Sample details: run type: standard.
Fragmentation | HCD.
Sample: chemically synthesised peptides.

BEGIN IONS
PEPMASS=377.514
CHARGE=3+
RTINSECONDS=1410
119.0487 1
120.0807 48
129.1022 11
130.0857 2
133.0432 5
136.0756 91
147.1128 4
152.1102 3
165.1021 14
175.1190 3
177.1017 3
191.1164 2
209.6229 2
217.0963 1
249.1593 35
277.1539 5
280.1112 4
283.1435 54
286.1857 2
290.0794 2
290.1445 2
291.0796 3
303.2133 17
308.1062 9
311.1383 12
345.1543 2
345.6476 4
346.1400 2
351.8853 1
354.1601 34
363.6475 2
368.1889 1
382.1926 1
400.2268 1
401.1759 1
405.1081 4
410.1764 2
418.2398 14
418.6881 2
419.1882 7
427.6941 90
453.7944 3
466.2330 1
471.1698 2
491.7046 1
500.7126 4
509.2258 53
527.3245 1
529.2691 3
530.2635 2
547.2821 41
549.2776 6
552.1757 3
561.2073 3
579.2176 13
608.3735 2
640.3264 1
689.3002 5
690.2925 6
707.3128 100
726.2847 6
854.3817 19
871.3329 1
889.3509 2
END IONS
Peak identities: y1 +K = 147.11; y2 +R = 303.21; y2^2 = 152.11; y3 +D = 418.24; y3^2 = 209.62; y4 +E = 547.28; y5 +C[Carbamidomethyl] = 707.31; y5^2 = 354.16; y6 +F = 854.38; y6^2 = 427.69; y7^2 +Y = 509.23; b2 +LY = 277.15; y1-18 = 129.10; y1-17 = 130.09; y2-17 = 286.19; y3-18 = 400.23; y4-18 = 529.27; y5-18 = 689.30; y5-17 = 690.29; y5-18^2 = 345.15; y5-17^2 = 345.65; y6-18^2 = 418.69; y7-17^2 = 500.71; a2 = 249.16; int(FC[Carbamidomethyl]-28) = 280.11; int(YF-28) = 283.14; int(C[Carbamidomethyl]E) = 290.08; int(FC[Carbamidomethyl]) = 308.11; int(YF) = 311.14; int(EDR) = 401.18; int(C[Carbamidomethyl]ED) = 405.11; int(YFC[Carbamidomethyl]) = 471.17; int(FC[Carbamidomethyl]ED) = 552.18; int(C[Carbamidomethyl]EDR) = 561.21; imm F = 120.08; imm C(cam) = 133.04; imm Y = 136.08
Putative peptide: LYFC[Carbamidomethyl]EDRK (0.99)
Modified residues: carbamidomethylation on C4 | Elemental formula: C50H75N13O15S | Monoisotopic mass: 1129.5226 Da | Intensity explained: 89% | Cleavages seen: 7 of 7 | Measured neutral mass: 1129.520 Da